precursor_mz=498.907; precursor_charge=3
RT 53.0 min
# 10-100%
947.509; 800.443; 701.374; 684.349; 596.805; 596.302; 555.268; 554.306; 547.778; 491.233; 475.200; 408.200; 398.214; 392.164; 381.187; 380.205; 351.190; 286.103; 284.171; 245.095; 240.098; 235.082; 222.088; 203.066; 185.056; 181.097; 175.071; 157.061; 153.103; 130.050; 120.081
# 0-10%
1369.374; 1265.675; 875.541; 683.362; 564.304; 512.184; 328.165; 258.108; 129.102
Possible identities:
1) DSTPM(ox)FVFGVNHK, probability 0.99
Chemical formula: C67H99N17O20S
Bonds covered: 9 of 12
Source protein: Glyceraldehyde-3-phosphate dehydrogenase (THSYN_04820, A0A2K8U5N0)
Position in protein: 126-138
Protein's organism: Candidatus Thiodictyon
Ion assignments: 284.17 = y(2), 398.21 = y(3), 554.31 = y(5), 701.37 = y(6), 351.19 = y(6)^2, 800.44 = y(7), 947.51 = y(8), 547.78 = y(9)^2, 596.30 = y(10)^2, 203.07 = b(2), 129.10 = y(1)-18, 380.21 = y(3)-18, 381.19 = y(3)-17, 684.35 = y(6)-17, 564.30 = y(10)-64^2, 185.06 = b(2)-18, 286.10 = b(3)-18, 175.07 = a(2), 245.10 = int(PM(ox)), 392.16 = int(PM(ox)F), 408.20 = int(GVNH), 491.23 = int(PM(ox)FV), 120.08 = Imm-F, 596.81 = y(10)^2 isotope

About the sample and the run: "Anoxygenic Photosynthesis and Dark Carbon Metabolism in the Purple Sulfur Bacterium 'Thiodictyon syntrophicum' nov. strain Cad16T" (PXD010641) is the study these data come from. Derived from Candidatus Thiodictyon syntrophicum str. Cad16. Conditions of this sample: strain: Cad16T; genome: GCA_002813775.1; material: cells from in situ dialysis bag culture; medium: autotrophic Pfennig's medium II; setting: Lake Cadagno chemocline, in situ. Cleaved with trypsin. The mass spectrometer used was Q Exactive, with HCD as the fragmentation method.